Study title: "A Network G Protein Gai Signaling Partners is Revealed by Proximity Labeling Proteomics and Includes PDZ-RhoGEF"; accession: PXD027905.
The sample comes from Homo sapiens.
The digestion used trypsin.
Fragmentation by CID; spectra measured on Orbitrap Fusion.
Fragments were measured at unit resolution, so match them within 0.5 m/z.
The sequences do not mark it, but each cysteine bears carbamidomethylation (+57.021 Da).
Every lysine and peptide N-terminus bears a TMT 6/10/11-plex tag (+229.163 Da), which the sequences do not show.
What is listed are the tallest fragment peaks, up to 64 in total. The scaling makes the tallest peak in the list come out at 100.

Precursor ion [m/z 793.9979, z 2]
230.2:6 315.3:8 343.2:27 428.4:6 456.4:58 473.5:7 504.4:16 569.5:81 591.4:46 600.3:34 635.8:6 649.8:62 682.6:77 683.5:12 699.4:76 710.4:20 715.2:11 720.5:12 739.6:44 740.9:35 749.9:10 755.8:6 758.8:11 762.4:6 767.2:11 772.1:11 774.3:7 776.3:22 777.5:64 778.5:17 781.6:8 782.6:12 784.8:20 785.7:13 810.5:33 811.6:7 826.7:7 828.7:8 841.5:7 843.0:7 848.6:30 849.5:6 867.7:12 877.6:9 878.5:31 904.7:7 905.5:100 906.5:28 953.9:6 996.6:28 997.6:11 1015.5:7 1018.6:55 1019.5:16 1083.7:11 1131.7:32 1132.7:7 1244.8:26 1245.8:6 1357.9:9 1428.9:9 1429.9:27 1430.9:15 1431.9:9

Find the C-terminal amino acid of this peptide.
Lysine, K.

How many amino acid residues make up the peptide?
A total of 11 residues.

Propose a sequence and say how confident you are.
IILIGDSNVGK
How sure: high
Lower-ranked matches: none found

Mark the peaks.
848.6 (y6); 905.5 (y7); 1018.6 (y8); 1131.7 (y9); 1244.8 (y10); 343.2 (b1); 456.4 (b2); 569.5 (b3); 682.6 (b4); 739.6 (b5); 315.3 (a1); 428.4 (a2); 826.7 (a6); 683.5 (b4 isotope); 849.5 (y6 isotope); 906.5 (y7 isotope); 1019.5 (y8 isotope); 1132.7 (y9 isotope); 1245.8 (y10 isotope)

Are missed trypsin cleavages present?
No.

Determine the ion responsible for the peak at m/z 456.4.
m/z 456.4 is due to b2, that is, the first 2 residues (II), charge 1+.

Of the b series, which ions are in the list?
b1, b2, b3, b4 and b5.

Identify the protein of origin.
Ras-related protein Rab-19 (RAB19, A4D1S5), residues 20 to 30.